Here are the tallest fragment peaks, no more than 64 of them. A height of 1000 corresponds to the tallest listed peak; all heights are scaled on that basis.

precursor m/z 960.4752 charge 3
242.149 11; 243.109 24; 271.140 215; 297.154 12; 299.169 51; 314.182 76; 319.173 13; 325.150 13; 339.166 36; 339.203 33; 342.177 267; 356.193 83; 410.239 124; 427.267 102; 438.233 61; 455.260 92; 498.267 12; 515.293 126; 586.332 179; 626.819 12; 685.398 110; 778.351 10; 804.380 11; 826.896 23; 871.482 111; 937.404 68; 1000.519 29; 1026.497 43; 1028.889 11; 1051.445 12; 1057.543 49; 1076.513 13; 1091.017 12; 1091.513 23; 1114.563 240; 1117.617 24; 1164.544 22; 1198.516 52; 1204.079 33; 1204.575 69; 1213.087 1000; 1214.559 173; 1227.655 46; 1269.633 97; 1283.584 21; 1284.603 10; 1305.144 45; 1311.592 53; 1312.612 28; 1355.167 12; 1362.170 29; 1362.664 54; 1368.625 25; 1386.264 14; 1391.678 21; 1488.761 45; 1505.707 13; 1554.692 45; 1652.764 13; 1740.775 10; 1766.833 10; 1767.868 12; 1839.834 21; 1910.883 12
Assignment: GVNALPFEERYDNFIGGEWVAPVSGR
Certainty: 99%
Calculated monoisotopic mass: 2878.4038 Da
Matched intensity: 77%
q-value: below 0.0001
Precursor neutral mass: 2878.404 Da
Stretches of unproven order: G1-V2, E9-R10, Y11-D12, P22-V23, S24-R26
Peaks accounted for: 271.140 is b3, 299.169 is int(NAL), 314.182 is a4, 319.173 is y3, 325.150 is b4-NH3, 342.177 is b4, 427.267 is a5, 438.233 is b5-NH3, 455.260 is b5, 498.267 is y5-NH3, 515.293 is y5, 586.332 is y6, 685.398 is y7, 826.896 is b14^2, 871.482 is y8, 1000.519 is y9, 1026.497 is y18^2, 1057.543 is y10, 1091.017 is y19^2, 1091.513 is y19^2 13C, 1114.563 is y11, 1164.544 is y20^2, 1204.079 is y21-H2O^2, 1204.575 is y21-NH3^2, 1213.087 is y21^2, 1227.655 is y12, 1269.633 is y22^2, 1305.144 is y23^2, 1362.170 is y24^2, 1362.664 is y24^2 13C, 1391.678 is b12, 1488.761 is y14, 1505.707 is b13, 1652.764 is b14, 1766.833 is y16

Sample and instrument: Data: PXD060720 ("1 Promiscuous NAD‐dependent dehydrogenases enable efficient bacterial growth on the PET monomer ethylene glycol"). Source organism: Paracoccus denitrificans SD1. Experimental condition: material: cells. Peptides were produced with trypsin as the protease. Data were collected with HCD fragmentation on Orbitrap Exploris 480.